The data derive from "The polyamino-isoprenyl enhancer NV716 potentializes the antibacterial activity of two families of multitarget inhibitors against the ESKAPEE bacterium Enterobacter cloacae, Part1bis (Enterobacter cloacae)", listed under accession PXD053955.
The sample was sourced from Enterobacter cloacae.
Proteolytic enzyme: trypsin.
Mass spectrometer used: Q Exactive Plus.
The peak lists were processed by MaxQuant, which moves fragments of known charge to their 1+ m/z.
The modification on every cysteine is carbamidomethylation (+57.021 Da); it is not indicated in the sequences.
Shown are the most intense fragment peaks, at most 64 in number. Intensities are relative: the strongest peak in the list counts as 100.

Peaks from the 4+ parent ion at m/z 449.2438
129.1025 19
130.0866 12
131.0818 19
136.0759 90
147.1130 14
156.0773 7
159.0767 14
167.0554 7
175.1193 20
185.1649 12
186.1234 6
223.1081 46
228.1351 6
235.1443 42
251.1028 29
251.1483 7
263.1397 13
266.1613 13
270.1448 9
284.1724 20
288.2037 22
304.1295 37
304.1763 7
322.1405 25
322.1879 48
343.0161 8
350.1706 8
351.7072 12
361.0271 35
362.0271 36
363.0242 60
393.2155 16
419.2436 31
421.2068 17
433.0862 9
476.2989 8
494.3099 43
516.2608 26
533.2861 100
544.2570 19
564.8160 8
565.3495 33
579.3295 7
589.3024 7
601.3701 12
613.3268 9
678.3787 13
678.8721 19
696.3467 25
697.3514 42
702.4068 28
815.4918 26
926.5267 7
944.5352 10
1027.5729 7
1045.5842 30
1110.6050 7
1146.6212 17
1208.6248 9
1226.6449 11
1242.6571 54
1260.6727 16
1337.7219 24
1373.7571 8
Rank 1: ASYVLNTTELHAPLHK, secure, 99%
Matched intensity: 62%
Cleavages seen: 13 of 15
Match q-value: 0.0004
From protein: serine-type D-Ala-D-Ala carboxypeptidase (dacA, A0A7H8UMW0)
Taxon: Enterobacter cloacae
Order not fixed by the main ion series: A1-S2, P13-L14
Annotation: 147.1130 [y1], 284.1724 [y2], 494.3099 [y4], 565.3495 [y5], 702.4068 [y6], 351.7072 [y6++], 815.4918 [y7], 944.5352 [y8], 1045.5842 [y9], 1146.6212 [y10], 1260.6727 [y11], 1373.7571 [y12], 159.0767 [b2], 322.1405 [b3], 421.2068 [b4], 129.1025 [y1-H2O], 130.0866 [y1-NH3], 266.1613 [y2-H2O], 476.2989 [y4-H2O], 926.5267 [y8-H2O], 1027.5729 [y9-H2O], 564.8160 [y10-H2O++], 1242.6571 [y11-H2O], 678.3787 [y12-H2O++], 678.8721 [y12-NH3++], 304.1295 [b3-H2O], 131.0818 [a2], 393.2155 [a4], 223.1081 [SY-CO internal], 228.1351 [LN internal], 235.1443 [YV-CO internal], 251.1028 [SY internal], 251.1483 [LH internal], 263.1397 [YV internal], 322.1879 [LHA internal], 350.1706 [SYV internal], 419.2436 [LHAP internal], 136.0759 [imm Y]